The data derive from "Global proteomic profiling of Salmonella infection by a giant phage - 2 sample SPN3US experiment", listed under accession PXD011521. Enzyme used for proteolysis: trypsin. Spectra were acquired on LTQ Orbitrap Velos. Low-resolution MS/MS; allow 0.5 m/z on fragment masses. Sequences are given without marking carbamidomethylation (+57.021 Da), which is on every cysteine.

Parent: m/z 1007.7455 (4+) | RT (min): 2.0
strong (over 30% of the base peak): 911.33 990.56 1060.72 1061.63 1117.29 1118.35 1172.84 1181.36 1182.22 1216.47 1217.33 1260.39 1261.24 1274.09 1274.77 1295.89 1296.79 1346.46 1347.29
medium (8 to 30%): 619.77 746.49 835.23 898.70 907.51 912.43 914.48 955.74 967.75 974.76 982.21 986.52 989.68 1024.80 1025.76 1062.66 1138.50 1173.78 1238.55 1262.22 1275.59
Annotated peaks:
- y23²⁺, 1260.39
- y19²⁺, 1060.72
- y21²⁺, 1181.36
- y24²⁺, 1295.89
- y20²⁺, 1117.29
- y35³⁺, 1274.09
- b8, 911.33
- y25²⁺, 1346.46
- b19²⁺, 990.56
- y22²⁺, 1216.47
- b8 isotope, 912.43
- b11²⁺, 619.77
- b11, 1238.55
- y18²⁺, 1024.80
- y17²⁺, 967.75
- b17²⁺, 898.70
Ranked matches:
1) AHPYDDLVVLDVTASAQLADQYLDFASHGFHVISANK (confidence 0.90)
Theoretical neutral mass: 4026.9752 Da
Mass error: -5.5 ppm
Backbone bonds with an ion: 12 of 36
Precursor neutral mass: 4026.953 Da
Order not shown by the fragments: A1-H2, P3-V8, V9-D11, Q21-K37